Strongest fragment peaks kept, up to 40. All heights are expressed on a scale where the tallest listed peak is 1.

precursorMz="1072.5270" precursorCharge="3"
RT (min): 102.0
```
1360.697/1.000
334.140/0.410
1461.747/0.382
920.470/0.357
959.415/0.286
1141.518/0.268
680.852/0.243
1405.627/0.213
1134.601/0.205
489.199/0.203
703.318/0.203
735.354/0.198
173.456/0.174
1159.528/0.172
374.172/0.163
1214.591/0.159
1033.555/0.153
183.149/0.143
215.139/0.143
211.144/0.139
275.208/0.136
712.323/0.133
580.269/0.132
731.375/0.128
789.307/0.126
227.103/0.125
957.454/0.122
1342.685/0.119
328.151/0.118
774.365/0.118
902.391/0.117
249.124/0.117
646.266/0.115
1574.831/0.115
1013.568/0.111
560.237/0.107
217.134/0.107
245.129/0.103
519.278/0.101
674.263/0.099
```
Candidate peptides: {"LPFEDANDGISYTFAITPETLGKTDDEKK": "strong"}
Molecular formula: C143H219N33O51
Theoretical neutral mass: 3214.5558 Da
Mass error: +1.1 ppm
Share of listed intensity explained: 75%
Bonds covered: 13 of 28
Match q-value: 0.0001
Source protein: Formate acetyltransferase (pflB, D5RDZ7)
Residues: 643-671
Taxon: Fusobacterium nucleatum
Neutral mass: 3214.559 Da
Labelled peaks: {"183.149": "a2", "211.144": "b2", "215.139": "int. IT", "217.134": "int. PF-CO", "227.103": "int. PE", "245.129": "int. PF", "249.124": "int. TF", "275.208": "y2", "328.151": "int. TPE", "374.172": "int. PFE", "489.199": "int. PFED", "519.278": "y4", "560.237": "int. PFEDA", "680.852": "y12++", "731.375": "y13++", "735.354": "y6", "902.391": "b8", "920.470": "y8", "959.415": "b9", "1033.555": "y9", "1134.601": "y10", "1141.518": "b11-H2O", "1159.528": "b11", "1342.685": "y12-H2O", "1360.697": "y12", "1405.627": "b13-H2O", "1461.747": "y13", "1574.831": "y14"}

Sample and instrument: Species sampled: Fusobacterium nucleatum subsp. nucleatum ATCC 23726. Conditions of this sample: strain: ATCC 23726; material: cells; genome: NZ_CP028109.1. Digested with trypsin. The instrument was Orbitrap Fusion, and the fragmentation method was HCD.